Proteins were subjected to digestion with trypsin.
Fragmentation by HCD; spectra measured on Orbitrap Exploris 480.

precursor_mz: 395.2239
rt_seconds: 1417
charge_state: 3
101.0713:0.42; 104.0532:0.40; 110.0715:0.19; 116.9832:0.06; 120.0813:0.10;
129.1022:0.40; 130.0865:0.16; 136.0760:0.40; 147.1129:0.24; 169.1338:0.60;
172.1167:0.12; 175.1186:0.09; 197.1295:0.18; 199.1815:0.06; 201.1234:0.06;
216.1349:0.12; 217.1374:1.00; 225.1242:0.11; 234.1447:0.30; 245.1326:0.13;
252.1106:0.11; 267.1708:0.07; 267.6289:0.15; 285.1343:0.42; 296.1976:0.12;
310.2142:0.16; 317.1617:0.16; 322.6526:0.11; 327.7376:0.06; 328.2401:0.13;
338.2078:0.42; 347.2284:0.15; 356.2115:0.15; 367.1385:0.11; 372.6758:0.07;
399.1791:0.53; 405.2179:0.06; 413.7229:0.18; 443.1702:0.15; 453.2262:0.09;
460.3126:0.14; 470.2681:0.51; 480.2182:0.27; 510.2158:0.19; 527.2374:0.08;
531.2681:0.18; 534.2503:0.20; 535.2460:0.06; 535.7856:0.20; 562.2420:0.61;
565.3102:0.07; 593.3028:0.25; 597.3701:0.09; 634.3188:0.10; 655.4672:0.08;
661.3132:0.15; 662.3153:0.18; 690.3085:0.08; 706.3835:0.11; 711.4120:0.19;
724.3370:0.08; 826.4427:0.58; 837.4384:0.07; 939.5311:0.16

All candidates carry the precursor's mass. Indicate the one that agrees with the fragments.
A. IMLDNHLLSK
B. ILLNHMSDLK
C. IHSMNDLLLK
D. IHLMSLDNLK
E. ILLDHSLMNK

Option A. The number of matched b and y ions is 15 for A, 4 for B, 2 for C, 3 for D and 2 for E.

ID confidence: confident
Fragment matches:
104.05,M immonium
110.07,H immonium
129.10,y1-H2O+
130.09,y1-NH3+
147.11,y1+
216.13,y2-H2O+
217.14,a2+
234.14,y2+
245.13,b2+
347.23,y3+
356.21,y6++
367.14,int. DNH
405.22,y7-NH3++
413.72,y7++
460.31,y4+
470.27,y8++
480.22,int. LDNH
535.79,y9++
597.37,y5+
711.41,y6+
724.34,b6+
826.44,y7+
837.44,b7+
939.53,y8+